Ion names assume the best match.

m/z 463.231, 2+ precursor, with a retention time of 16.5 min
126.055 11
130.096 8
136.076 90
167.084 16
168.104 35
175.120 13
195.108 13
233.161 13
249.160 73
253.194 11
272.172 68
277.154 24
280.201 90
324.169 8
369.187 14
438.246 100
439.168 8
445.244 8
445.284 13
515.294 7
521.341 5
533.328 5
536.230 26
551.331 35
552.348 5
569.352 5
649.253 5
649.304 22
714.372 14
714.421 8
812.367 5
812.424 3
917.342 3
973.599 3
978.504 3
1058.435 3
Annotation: [(175.120, "y1 +R"), (272.172, "y2 +P"), (439.168, "y3 +S(ph)"), (536.230, "y4 +P"), (649.304, "y5 +L"), (812.367, "y6 +Y"), (277.154, "b2 +LY"), (438.246, "y4-H3PO4"), (551.331, "y5-H3PO4"), (249.160, "a2"), (136.076, "immonium Y")]
Sequences that fit:
  LYLPS(ph)PR, probability 0.95
Molecular formula: C40H65N10O13P | Calculated mass: 924.4470 Da | Backbone bonds with an ion: 6 of 6 | Observed mass: 924.447 Da

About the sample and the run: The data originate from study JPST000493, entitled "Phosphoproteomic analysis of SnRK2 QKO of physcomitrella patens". The study looks for phosphoproteins that act downstream of SnRK2 protein kinases in abscisic acid (ABA) signalling in the moss Physcomitrella patens. Phosphoproteomes of a SnRK2 quadruple knockout mutant were measured by label-free LC-MS/MS, presumably alongside wild type. Sample details: organism: Physcomitrella patens. Enzyme used for proteolysis: trypsin. The mass spectrometer used for acquisition was TripleTOF 5600.